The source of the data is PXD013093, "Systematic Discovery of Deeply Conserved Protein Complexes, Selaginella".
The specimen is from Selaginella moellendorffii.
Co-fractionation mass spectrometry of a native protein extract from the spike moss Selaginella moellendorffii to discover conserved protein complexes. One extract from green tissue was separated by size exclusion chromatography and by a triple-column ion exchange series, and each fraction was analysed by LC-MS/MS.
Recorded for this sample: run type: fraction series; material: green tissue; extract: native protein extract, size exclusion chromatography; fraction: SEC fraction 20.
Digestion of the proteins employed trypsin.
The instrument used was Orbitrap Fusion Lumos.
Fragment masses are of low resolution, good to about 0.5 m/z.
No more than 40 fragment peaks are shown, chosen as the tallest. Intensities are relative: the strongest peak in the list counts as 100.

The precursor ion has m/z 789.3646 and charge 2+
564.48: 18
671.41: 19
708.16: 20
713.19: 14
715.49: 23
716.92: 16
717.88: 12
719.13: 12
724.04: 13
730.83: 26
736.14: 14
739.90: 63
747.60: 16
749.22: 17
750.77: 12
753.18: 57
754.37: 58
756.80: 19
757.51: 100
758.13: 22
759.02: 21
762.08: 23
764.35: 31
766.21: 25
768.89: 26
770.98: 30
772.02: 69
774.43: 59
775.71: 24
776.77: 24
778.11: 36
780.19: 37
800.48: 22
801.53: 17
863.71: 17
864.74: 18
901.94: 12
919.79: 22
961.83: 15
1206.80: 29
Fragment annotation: y6 = 715.49; y12++ = 671.41; y13++ +H = 739.90; b7 = 764.35; b11 = 1206.80; precursor-H2O++ = 780.19
Plausible peptides: {"VHDAGHM(+15.99)VPMDQPK": "90%"}
Mods: oxidation on M7
Theoretical neutral mass: 1576.7126 Da
Precursor mass error: +1.3 ppm
Matched intensity: 18%
Observed mass: 1576.715 Da
Stretches of unproven order: D3-M7, P9-D11, Q12-K14